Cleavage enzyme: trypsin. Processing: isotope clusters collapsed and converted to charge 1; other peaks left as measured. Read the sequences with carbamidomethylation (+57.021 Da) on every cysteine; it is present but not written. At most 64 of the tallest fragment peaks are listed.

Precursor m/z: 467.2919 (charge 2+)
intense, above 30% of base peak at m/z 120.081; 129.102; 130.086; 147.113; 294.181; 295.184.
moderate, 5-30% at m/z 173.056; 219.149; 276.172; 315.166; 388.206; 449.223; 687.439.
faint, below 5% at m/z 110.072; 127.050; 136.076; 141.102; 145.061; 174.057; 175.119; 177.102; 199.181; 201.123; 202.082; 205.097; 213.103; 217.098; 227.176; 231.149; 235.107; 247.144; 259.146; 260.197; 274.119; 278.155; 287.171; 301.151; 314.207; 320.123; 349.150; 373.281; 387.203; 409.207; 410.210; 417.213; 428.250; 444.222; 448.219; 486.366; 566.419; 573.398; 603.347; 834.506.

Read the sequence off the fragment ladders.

For precursor m/z 467.2919 and charge 2+: neutral mass 932.569 Da.

y ladder, read from the C-terminal end, beginning with water plus a proton (19.018):
y1 147.113: +128.095 = K
y2 260.197: +113.084 = L/I
y3 373.281: +113.084 = L/I
y4 486.366: +113.085 = L/I
y5 573.398: +87.032 = S
y6 687.439: +114.041 = N
y7 834.506: +147.067 = F
Interval from the last y ion to the full peptide (MH+): 99.07 = V

b series, read from the N-terminus, beginning at a proton (1.007):
b2 247.144: +246.137 = a gap that could be F + V
b4 448.219: +201.075 = a gap that could be N + S

The peptide in the match is VFNSLLIK, at 932.570 Da by calculation. The ladders do not distinguish L from I.

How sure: near certain, 99%
Peak annotations: 147.113 (y1), 260.197 (y2), 373.281 (y3), 486.366 (y4), 573.398 (y5), 687.439 (y6), 834.506 (y7), 247.144 (b2), 448.219 (b4), 129.102 (y1-18), 130.086 (y1-17), 219.149 (a2), 199.181 (internal LL-28), 201.123 (internal SL), 202.082 (internal NS), 227.176 (internal LL), 314.207 (internal SLL), 315.166 (internal NSL), 349.150 (internal FNS), 428.250 (internal NSLL), 120.081 (immonium F)